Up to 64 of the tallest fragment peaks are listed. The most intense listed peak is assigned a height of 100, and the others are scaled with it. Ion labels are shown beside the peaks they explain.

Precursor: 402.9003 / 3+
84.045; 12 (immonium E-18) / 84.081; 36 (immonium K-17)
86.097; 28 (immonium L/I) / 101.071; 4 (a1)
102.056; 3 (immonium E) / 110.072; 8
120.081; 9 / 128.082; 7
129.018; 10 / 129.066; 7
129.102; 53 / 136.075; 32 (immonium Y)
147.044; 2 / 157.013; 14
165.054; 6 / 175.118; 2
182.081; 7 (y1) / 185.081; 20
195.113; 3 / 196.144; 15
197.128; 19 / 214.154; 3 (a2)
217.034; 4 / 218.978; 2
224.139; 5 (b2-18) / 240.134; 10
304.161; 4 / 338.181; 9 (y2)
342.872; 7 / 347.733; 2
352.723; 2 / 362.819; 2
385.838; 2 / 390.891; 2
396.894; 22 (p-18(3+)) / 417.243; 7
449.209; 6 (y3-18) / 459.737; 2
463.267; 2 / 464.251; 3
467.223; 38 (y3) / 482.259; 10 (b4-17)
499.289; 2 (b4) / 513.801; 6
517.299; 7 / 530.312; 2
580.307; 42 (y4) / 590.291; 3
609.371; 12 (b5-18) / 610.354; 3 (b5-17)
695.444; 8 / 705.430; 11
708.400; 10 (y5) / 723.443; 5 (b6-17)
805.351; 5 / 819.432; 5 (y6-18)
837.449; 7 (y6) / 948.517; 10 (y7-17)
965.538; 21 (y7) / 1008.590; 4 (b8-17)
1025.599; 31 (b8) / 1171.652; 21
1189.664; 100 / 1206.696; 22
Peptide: QIKEKLERY [99%]
Mass error: +1.9 ppm
Backbone bonds with an ion: 7 of 8
Taxon: Homo sapiens
Precursor neutral mass: 1205.679 Da
Stretches of unproven order: Q1-I2

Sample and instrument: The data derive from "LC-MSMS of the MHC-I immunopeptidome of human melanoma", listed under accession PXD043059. The analysed material came from Homo sapiens. The sample: extract: MHC class I immunoprecipitated peptides. Protease: none. Run on orbitrap.